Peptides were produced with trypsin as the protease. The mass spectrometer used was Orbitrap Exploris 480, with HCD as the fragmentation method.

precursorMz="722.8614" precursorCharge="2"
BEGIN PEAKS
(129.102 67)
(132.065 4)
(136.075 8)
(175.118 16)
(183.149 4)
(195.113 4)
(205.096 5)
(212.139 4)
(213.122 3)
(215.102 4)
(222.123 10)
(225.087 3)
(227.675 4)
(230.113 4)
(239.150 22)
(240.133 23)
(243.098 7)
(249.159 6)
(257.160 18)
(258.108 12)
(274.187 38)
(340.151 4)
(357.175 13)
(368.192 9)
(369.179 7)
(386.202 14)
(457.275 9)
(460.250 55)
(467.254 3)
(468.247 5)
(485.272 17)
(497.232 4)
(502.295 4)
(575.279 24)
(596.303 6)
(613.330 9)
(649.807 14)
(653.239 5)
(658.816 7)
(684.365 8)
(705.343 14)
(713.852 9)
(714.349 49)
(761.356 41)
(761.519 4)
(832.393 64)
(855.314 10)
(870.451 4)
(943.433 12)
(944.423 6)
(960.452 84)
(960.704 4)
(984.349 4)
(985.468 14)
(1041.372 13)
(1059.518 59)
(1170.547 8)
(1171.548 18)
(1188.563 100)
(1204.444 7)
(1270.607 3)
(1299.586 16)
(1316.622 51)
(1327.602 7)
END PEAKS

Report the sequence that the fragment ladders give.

The 2+ precursor ion, m/z 722.8614, has neutral mass 1443.708 Da.

Starting from water plus a proton (19.018), the y series reads from the C-terminus:
y1 175.118: +156.100 = R
y2 274.187: +99.069 = V
y? 460.250: +186.063 = perhaps W, or A + D, or E + G (order unknown)
y? 575.279: +115.029 = D
y? 761.356: +186.077 = W
y? 832.393: +71.037 = A
y? 960.452: +128.059 = Q
y? 1059.518: +99.066 = V
y? 1188.563: +129.045 = E
y? 1316.622: +128.059 = Q
Spacing between the final y ion and MH+: 128.09 = K

b series, read from the N-terminus, starting from a proton (1.007):
b2 257.160: +256.153 = perhaps K + Q (order unknown)
b3 386.202: +129.042 = E
b4 485.272: +99.070 = V
b5 613.330: +128.058 = Q
b6 684.365: +71.035 = A
b7 870.451: +186.086 = W
b8 985.468: +115.017 = D
b? 1270.607: +285.139 = perhaps E + R, or V + W (order unknown)
Gap from the last b ion to MH+ - H2O: 156.10 = R

So far the sequence reads KQEVQAWD(186.063 Da)VR, with masses in place of the unread parts.

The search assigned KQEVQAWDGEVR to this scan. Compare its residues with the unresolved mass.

The gap of 186.063 is GE, calculated 186.064.
Peptide mass: 1443.711 Da (calculated).

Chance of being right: 0.99
Assignments: 1188.563 -> y(10), 960.452 -> y(8), 832.393 -> y(7), 1059.518 -> y(9), 460.250 -> y(4), 1316.622 -> y(11), 714.349 -> precursor-NH3^2, 761.356 -> y(6), 274.187 -> y(2), 575.279 -> y(5), 240.133 -> b(2)-NH3, 239.150 -> b(2)-H2O, 257.160 -> b(2), 485.272 -> b(4), 1299.586 -> y(11)-NH3, 175.118 -> y(1), 386.202 -> b(3), 649.807 -> y(11)-H2O^2, 985.468 -> b(8), 357.175 -> int QEV, 258.108 -> int QE, 943.433 -> y(8)-NH3, 713.852 -> precursor-H2O^2, 613.330 -> b(5), 368.192 -> b(3)-H2O, 457.275 -> a(4), 684.365 -> b(6), 1170.547 -> y(10)-H2O, 369.179 -> b(3)-NH3, 658.816 -> y(11)^2, 596.303 -> b(5)-NH3, 468.247 -> b(4)-NH3, 870.451 -> b(7), 230.113 -> int QE-CO, 1270.607 -> b(11)